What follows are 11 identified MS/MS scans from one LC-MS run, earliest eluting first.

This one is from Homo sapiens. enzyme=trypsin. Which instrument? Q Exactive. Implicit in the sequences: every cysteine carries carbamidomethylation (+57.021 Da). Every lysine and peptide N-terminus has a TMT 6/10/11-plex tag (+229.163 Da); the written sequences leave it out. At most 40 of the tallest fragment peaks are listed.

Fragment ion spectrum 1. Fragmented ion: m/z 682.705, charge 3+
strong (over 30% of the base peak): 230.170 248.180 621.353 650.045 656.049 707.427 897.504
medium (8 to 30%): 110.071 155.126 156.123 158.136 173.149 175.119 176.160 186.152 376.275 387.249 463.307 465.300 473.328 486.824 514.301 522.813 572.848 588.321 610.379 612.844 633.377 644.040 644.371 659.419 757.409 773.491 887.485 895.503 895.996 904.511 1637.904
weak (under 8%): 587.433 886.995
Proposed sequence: KADRDQS[Phospho]PFSK
Assignment confidence: 0.99
Theoretical neutral mass: 2045.0915 Da
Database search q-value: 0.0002
Peak assignments:
376.275 y1
463.307 y2
610.379 y3
707.427 y4
587.433 b1
773.491 b3
387.249 b3^2
465.300 b4^2
522.813 b5^2
904.511 y6-H3PO4
588.321 y8-H3PO4^2
514.301 b5-NH3^2
621.353 b7-H3PO4^2
650.045 precursor-H3PO4^3
230.170 intact tag

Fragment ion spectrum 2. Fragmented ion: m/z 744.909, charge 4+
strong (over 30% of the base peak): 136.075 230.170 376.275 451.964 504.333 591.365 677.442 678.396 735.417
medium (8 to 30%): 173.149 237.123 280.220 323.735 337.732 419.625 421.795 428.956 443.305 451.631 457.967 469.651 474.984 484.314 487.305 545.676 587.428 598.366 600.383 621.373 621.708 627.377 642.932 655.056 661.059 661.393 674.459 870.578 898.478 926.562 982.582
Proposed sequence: KSPVGKS[Phospho]PPSTGSTYGSSQK
Assignment confidence: 0.95
Theoretical neutral mass: 2975.6140 Da
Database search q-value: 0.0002
Peak assignments:
376.275 y1
504.333 y2
591.365 y3
678.396 y4
735.417 y5
898.478 y6
587.428 b1
674.459 b2
337.732 b2^2
870.578 b4
642.932 b6^2
428.956 b6^3
487.305 y2-NH3
677.442 b7-H3PO4^2
136.075 Y immonium
230.170 intact tag

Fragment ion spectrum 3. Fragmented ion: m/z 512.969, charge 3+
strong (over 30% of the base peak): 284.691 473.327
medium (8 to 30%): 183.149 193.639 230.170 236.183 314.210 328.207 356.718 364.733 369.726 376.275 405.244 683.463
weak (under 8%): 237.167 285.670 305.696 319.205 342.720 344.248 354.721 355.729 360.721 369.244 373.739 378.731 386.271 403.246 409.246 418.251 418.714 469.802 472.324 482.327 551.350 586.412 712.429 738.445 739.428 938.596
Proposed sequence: RLS[Phospho]STPLPK
Assignment confidence: 0.95
Theoretical neutral mass: 1535.8842 Da
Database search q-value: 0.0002
Peak assignments:
376.275 y1
473.327 y2
237.167 y2^2
586.412 y3
683.463 y4
386.271 b1
193.639 b1^2
482.327 b2-NH3
284.691 b3-H3PO4^2
328.207 b4-H3PO4^2
378.731 b5-H3PO4^2
418.714 b5-H2O^2
409.246 int(TPLP)
230.170 intact tag

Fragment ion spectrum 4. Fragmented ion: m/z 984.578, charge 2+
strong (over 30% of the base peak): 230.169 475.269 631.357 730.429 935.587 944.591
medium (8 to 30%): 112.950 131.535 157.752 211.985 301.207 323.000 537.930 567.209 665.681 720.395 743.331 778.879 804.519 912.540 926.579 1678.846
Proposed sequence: ASSVGVLS[Phospho]PQKK
Assignment confidence: 0.90
Theoretical neutral mass: 1967.1425 Da
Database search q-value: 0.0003
Peak assignments:
301.207 b1
475.269 b3
631.357 b5
730.429 b6
912.540 b8-H3PO4
935.587 precursor-H3PO4^2
230.169 intact tag

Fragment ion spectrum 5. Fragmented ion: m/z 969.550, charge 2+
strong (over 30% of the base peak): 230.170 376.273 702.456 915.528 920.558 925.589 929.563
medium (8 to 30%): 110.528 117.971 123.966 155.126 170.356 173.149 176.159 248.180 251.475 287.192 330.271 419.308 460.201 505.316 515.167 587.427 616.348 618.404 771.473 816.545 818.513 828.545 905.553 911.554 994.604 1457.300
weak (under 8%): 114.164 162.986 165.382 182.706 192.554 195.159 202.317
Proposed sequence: KDGSS[Phospho]PPLLEK
Assignment confidence: 0.95
Theoretical neutral mass: 1937.0843 Da
Peak assignments:
376.273 y1
505.316 y2
618.404 y3
828.545 y5
925.589 y6
587.427 b1
702.456 b2
994.604 y7-H3PO4
915.528 b5-H3PO4
920.558 precursor-H3PO4^2
230.170 intact tag

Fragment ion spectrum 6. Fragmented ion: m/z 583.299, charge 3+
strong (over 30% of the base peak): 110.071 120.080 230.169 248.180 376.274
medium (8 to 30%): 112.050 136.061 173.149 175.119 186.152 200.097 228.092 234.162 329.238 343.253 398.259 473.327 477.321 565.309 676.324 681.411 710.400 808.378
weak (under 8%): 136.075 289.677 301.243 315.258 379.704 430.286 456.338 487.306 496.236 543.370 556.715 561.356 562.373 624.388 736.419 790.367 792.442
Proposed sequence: VS[Phospho]PTNMQGFTK
Assignment confidence: 0.99
Theoretical neutral mass: 1746.8782 Da
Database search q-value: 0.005
Peak assignments:
376.274 y1
477.321 y2
624.388 y3
681.411 y4
329.238 b1
496.236 b2
808.378 b5
792.442 y5-NH3
398.259 b2-H3PO4
676.324 b4-H2O
710.400 b5-H3PO4
790.367 b5-H2O
301.243 a1
120.080 F immonium
230.169 intact tag

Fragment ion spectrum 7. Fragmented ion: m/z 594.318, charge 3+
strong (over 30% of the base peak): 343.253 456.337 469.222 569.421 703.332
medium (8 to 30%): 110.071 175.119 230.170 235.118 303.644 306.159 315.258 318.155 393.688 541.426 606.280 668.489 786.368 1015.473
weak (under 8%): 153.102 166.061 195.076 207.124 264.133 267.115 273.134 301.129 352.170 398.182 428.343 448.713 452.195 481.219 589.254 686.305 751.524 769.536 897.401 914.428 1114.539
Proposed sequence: ILIVTQT[Phospho]PHYMR
Assignment confidence: 0.99
Theoretical neutral mass: 1779.9310 Da
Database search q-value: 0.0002
Peak assignments:
175.119 y1
306.159 y2
469.222 y3
606.280 y4
303.644 y4^2
703.332 y5
352.170 y5^2
343.253 b1
456.337 b2
569.421 b3
668.489 b4
769.536 b5
452.195 y3-NH3
589.254 y4-NH3
686.305 y5-NH3
786.368 y6-H3PO4
393.688 y6-H3PO4^2
914.428 y7-H3PO4
1015.473 y8-H3PO4
1114.539 y9-H3PO4
751.524 b5-H2O
315.258 a1
428.343 a2
541.426 a3
207.124 int(PH-CO)
235.118 int(PH)
273.134 int(HY-CO)
301.129 int(HY)
398.182 int(PHY)
110.071 H immonium
230.170 intact tag

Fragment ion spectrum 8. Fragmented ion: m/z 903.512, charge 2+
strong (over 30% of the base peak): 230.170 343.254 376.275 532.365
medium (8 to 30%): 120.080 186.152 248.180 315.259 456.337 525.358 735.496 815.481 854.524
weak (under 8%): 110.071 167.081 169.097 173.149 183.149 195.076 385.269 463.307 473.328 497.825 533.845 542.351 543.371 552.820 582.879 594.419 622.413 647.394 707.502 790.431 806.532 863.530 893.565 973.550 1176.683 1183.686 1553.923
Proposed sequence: LIS[Phospho]PLASPADGVK
Assignment confidence: 0.99
Theoretical neutral mass: 1805.0105 Da
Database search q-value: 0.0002
Peak assignments:
376.275 y1
532.365 y3
647.394 y4
815.481 y6
973.550 y8
1183.686 y10
343.254 b1
456.337 b2
525.358 b3-H3PO4
622.413 b4-H3PO4
735.496 b5-H3PO4
806.532 b6-H3PO4
893.565 b7-H3PO4
1176.683 b10-H3PO4
315.259 a1
854.524 precursor-H3PO4^2
169.097 int(PA)
230.170 intact tag

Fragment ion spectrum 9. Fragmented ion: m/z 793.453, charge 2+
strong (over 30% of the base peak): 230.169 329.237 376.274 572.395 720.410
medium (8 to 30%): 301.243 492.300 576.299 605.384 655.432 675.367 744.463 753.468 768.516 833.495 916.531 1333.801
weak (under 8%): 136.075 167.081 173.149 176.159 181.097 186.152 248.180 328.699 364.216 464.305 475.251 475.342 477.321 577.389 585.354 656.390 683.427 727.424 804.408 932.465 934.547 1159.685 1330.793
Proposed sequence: VYLDLT[Phospho]PVK
Assignment confidence: 0.99
Theoretical neutral mass: 1584.8934 Da
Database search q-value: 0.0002
Peak assignments:
376.274 y1
475.342 y2
572.395 y3
329.237 b1
492.300 b2
605.384 b3
720.410 b4
833.495 b5
655.432 y4-H3PO4
768.516 y5-H3PO4
1159.685 y8-H3PO4
916.531 b6-H3PO4
301.243 a1
464.305 a2
577.389 a3
744.463 precursor-H3PO4^2
136.075 Y immonium
230.169 intact tag

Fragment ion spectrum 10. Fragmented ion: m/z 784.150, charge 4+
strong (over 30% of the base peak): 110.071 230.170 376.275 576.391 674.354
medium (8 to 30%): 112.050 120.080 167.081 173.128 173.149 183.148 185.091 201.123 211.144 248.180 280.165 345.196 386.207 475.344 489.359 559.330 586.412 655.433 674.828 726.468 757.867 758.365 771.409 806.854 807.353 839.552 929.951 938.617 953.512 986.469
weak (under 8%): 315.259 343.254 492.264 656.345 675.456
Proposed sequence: DITDPLSLNTCTDEGHVVLAS[Phospho]PLK
Assignment confidence: 0.90
Theoretical neutral mass: 3132.5820 Da
Peak assignments:
376.275 y1
489.359 y2
586.412 y3
345.196 b1
559.330 b3
674.354 b4
771.409 b5
655.433 y4-H3PO4
726.468 y5-H3PO4
839.552 y6-H3PO4
938.617 y7-H3PO4
656.345 b4-H2O
953.512 b7-H2O
173.128 int(LS-CO)
183.148 int(PL-CO)
201.123 int(LS)
211.144 int(PL)
110.071 H immonium
230.170 intact tag

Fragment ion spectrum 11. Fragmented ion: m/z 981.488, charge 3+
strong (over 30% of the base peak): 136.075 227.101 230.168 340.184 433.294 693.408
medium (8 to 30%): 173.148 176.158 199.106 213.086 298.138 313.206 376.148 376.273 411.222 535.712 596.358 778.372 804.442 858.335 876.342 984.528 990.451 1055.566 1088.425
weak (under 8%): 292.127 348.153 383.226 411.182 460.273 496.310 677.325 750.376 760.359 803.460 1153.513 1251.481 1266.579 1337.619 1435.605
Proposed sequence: T[Phospho]FCGTPDYIAPEIIAYQPYGK
Assignment confidence: 0.99
Theoretical neutral mass: 2941.4379 Da
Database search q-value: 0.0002
Peak assignments:
376.273 y1
433.294 y2
596.358 y3
693.408 y4
984.528 y6
1055.566 y7
411.182 b1
876.342 b5
1088.425 b7
1251.481 b8
1435.605 b10
804.442 y5-NH3
460.273 b2-H3PO4
677.325 b4-H3PO4
778.372 b5-H3PO4
858.335 b5-H2O
990.451 b7-H3PO4
1153.513 b8-H3PO4
1337.619 b10-H3PO4
199.106 int(TP)
213.086 int(PD)
227.101 int(PE)
292.127 int(YQ)
298.138 int(APE)
340.184 int(PEI)
376.148 int(PDY)
411.222 int(IAPE)
136.075 Y immonium
230.168 intact tag